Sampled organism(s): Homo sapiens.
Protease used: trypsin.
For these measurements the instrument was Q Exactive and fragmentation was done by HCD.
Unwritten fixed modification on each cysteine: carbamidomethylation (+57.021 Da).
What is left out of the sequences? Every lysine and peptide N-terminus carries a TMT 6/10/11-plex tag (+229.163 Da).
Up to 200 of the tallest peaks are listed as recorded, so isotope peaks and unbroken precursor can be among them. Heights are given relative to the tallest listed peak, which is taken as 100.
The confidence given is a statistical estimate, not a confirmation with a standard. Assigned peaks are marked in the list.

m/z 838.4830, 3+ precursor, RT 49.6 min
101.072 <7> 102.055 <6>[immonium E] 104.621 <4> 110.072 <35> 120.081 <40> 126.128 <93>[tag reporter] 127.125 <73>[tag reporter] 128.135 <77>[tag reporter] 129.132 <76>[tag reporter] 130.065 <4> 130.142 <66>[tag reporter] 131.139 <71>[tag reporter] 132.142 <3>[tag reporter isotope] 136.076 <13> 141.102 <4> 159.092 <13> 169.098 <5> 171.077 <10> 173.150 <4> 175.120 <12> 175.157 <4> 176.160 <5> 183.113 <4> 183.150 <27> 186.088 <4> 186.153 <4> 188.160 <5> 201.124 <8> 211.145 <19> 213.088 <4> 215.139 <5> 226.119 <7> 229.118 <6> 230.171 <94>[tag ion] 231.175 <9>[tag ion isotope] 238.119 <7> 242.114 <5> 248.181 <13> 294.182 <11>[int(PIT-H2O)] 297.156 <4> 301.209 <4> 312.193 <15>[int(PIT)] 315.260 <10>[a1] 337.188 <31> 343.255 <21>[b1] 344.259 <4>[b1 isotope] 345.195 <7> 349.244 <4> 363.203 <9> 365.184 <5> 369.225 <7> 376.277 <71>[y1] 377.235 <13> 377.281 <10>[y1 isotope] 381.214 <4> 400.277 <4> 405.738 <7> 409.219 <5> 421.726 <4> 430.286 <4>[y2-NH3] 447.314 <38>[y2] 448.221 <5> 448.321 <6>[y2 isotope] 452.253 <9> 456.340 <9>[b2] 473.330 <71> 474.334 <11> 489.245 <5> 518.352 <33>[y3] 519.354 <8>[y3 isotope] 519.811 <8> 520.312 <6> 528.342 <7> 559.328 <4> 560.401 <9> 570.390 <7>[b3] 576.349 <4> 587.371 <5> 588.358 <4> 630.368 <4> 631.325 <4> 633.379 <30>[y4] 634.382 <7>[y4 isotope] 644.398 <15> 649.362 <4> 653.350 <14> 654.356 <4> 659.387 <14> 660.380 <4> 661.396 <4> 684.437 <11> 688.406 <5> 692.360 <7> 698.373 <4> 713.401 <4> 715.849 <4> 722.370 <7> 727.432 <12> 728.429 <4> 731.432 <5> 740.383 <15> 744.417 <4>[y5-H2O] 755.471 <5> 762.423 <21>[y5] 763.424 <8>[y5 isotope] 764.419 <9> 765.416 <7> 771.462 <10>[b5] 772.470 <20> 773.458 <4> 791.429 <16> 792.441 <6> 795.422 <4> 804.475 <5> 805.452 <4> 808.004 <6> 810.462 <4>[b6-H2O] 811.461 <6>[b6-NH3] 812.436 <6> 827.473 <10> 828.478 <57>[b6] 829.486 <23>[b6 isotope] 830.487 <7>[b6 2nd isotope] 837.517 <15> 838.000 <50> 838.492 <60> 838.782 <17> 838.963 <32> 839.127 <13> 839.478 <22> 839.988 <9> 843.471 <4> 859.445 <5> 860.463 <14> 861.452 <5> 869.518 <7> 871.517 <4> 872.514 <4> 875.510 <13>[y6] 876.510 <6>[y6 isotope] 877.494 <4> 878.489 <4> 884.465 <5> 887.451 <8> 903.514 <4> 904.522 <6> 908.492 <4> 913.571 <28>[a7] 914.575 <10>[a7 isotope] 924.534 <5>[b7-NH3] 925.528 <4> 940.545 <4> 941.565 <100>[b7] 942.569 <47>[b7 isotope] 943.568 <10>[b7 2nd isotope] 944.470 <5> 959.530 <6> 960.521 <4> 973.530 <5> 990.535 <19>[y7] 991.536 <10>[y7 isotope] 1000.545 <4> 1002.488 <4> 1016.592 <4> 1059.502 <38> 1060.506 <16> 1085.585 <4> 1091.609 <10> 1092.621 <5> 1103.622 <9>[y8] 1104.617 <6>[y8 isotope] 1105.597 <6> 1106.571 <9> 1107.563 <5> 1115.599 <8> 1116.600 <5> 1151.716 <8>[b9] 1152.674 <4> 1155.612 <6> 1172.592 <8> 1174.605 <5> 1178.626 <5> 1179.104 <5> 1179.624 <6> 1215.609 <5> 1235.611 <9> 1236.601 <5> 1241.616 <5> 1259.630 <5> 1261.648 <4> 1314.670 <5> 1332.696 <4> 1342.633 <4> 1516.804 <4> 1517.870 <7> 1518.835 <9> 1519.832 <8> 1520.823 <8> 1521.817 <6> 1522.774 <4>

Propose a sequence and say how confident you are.
ILNNSGLPITSAIDLEDAAK
Match confidence: almost certain

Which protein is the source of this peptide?
Succinate--CoA ligase [GDP-forming] subunit beta, mitochondrial (SUCLG2, Q96I99), residues 404 to 423.

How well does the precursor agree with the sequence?
The calculated m/z equals 838.4791; accordingly, the error equals +4.7 ppm.

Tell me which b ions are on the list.
b1, b2, b3, b5, b6, b7 and b9.